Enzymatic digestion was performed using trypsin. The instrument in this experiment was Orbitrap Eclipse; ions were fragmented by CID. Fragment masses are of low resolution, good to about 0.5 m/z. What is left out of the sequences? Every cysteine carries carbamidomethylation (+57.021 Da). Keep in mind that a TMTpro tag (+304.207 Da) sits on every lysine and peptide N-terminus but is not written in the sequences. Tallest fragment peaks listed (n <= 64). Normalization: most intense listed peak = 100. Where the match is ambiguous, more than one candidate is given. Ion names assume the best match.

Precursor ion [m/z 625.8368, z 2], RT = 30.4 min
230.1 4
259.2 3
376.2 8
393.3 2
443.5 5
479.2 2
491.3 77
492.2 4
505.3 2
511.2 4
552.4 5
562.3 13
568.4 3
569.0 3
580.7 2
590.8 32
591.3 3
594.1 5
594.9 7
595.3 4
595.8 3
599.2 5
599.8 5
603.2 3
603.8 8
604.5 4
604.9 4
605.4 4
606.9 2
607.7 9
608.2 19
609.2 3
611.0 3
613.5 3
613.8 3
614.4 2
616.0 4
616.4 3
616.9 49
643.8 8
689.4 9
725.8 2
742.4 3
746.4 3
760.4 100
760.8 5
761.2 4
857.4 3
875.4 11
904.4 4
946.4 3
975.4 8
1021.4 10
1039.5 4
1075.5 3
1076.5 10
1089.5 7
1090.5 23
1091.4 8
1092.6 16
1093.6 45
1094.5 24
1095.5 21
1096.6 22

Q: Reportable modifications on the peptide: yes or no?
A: No, nothing to report.

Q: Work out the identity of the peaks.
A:
* 505.3 = y5
* 689.4 = y7 +PS
* 760.4 = y8 +A
* 875.4 = y9 +D
* 376.2 = b1 +A
* 491.3 = b2 +D
* 562.3 = b3 +A
* 746.4 = b5 +PS
* 904.4 = b7 +GT
* 975.4 = b8 +A
* 1076.5 = b9 +T
* 259.2 = y2-NH3
* 742.4 = y8-H2O
* 857.4 = y9-H2O
* 616.9 = p-H2O^2
* 492.2 = b2 13C

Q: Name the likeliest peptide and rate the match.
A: ADAPSGTATR
ID confidence: 0.99